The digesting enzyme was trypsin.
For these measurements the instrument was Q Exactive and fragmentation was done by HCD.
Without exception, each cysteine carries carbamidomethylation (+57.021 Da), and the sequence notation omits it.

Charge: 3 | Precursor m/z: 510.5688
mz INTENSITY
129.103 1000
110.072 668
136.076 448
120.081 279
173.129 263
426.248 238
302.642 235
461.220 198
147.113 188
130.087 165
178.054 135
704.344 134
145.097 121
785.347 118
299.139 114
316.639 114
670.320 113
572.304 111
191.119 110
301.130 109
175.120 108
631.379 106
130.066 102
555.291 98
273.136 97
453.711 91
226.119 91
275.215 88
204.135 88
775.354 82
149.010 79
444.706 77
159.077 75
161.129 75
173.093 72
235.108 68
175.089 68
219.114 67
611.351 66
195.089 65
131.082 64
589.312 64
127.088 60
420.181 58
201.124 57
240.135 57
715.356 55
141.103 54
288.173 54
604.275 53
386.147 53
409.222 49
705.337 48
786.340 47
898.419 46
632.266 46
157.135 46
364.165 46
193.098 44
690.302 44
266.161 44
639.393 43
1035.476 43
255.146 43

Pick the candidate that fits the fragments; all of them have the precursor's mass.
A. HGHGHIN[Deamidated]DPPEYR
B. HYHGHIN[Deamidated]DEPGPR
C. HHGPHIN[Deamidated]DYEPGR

(B)
Match counts for b and y ions: 2 for A, 9 for B and 1 for C.

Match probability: 0.99
Peaks accounted for: 110.072 (Imm-H); 136.076 (Imm-Y); 426.248 (y4); 785.347 (y7); 316.639 (b5^2+); 670.320 (y6); 301.130 (b2); 175.120 (y1); 555.291 (y5); 273.136 (a2); 420.181 (b3-H2O); 604.275 (a5); 409.222 (y4-NH3); 898.419 (y8); 632.266 (b5); 255.146 (y2-NH3)